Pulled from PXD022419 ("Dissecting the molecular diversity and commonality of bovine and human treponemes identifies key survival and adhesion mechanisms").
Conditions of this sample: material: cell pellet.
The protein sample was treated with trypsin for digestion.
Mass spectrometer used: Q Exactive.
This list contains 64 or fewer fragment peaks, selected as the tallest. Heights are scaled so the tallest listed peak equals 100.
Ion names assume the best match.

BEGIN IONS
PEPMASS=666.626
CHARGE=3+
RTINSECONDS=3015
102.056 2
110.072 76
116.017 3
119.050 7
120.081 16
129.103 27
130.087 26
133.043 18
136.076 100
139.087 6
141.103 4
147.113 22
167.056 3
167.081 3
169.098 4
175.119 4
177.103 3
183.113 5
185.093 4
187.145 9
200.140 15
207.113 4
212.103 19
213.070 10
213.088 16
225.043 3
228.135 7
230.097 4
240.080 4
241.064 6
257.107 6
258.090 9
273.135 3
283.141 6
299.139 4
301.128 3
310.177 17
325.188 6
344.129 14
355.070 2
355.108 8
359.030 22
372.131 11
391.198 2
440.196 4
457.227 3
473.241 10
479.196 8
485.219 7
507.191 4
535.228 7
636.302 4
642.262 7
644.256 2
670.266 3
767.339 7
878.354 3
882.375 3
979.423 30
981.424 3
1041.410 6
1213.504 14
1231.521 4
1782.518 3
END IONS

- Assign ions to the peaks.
  - 136.08: imm(Y)
- 110.07: imm(H)
- 979.42: y7
- 129.10: y1-18
- 130.09: y1-17
- 147.11: y1
- 212.10: internal PN
- 133.04: a1
- 310.18: y2
- 213.09: internal PD
- 200.14: internal NI-28
- 1213.50: b10-18
- 344.13: internal PDM
- 372.13: b3
- 473.24: y3
- 258.09: b2
- 355.11: b3-17
- 485.22: b4
- 767.34: y5
- 228.14: internal NI
- 535.23: internal YAYH
- 325.19: internal PNI
- 507.19: internal PDMY
- 1231.52: b10
- 185.09: internal PD-28
- 230.10: a2
- 240.08: b2-18
- 636.30: y4
- 882.38: b7
- 273.14: internal YH-28
- 301.13: internal YH
- 457.23: a4
- 391.20: internal NIY

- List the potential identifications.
  C(cam)PNIYAYHPDMYYYK (near certain)

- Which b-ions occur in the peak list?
  b2, b3, b4, b7 and b10.

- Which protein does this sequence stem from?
  NAD-dependent epimerase/dehydratase domain-containing protein (TPHV1_10084, A0A0B7GUQ1, Treponema phagedenis), residues 175 to 189.

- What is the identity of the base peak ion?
  That's imm(Y) at m/z 136.076, in other words the immonium ion of tyrosine.

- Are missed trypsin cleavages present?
  It has none.